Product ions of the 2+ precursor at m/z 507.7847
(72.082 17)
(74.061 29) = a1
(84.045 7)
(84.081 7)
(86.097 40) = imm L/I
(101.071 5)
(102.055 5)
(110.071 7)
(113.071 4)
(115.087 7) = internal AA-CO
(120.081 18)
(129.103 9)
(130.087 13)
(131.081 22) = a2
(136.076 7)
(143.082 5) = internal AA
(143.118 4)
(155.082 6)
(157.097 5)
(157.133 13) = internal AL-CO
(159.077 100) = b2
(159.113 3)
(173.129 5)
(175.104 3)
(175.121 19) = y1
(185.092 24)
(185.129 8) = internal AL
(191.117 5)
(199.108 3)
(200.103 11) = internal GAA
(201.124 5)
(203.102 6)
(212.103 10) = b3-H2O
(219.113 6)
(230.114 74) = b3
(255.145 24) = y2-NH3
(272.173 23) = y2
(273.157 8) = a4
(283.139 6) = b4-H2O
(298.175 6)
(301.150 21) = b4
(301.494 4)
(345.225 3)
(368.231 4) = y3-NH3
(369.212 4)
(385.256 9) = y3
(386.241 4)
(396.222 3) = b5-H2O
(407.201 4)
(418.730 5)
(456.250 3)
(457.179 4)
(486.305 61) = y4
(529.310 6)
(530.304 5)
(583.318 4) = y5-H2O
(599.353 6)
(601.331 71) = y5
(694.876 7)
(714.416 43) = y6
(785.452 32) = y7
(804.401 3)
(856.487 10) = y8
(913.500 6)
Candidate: TGAALDTLPR
Conf.: 99%
Mods: none
Molecular formula: C43H75N13O15
Calculated mass: 1013.5506 Da
Precursor mass error: +4.2 ppm
Cleavages seen: 8 of 9
Precursor neutral mass: 1013.555 Da
Order taken from the database: T1-G2

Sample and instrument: The sample comes from Streptomyces peucetius subsp. caesius. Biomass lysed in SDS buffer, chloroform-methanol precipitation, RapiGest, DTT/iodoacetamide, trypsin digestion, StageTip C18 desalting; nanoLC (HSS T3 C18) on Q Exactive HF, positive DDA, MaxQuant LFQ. Proteins were subjected to digestion with trypsin. Mass spectrometer: Q Exactive HF. Fragmentation method: HCD.